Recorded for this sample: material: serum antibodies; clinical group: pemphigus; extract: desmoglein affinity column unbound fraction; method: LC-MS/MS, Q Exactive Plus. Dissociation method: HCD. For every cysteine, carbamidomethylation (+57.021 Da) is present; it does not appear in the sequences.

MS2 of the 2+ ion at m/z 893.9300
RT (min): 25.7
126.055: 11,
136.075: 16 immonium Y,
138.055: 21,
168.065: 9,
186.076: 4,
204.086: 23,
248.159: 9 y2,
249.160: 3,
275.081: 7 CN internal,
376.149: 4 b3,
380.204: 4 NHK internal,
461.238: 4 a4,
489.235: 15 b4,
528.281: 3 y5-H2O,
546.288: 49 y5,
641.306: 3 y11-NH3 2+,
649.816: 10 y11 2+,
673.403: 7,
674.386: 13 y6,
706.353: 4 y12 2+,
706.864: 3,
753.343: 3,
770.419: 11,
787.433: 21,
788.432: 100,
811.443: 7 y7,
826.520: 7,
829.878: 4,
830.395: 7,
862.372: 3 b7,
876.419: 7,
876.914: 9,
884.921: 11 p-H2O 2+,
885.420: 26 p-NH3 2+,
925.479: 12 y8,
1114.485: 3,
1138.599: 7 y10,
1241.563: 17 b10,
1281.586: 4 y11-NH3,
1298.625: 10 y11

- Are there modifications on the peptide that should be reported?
  Yes: cyclisation to pyroglutamate on the N-terminus.

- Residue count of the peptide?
  Residue count: 15.

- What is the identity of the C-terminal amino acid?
  Lysine, K.

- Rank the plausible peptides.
  [Gln->pyro-Glu]-QTYICNVNHKPSNTK
Estimated confidence: 99%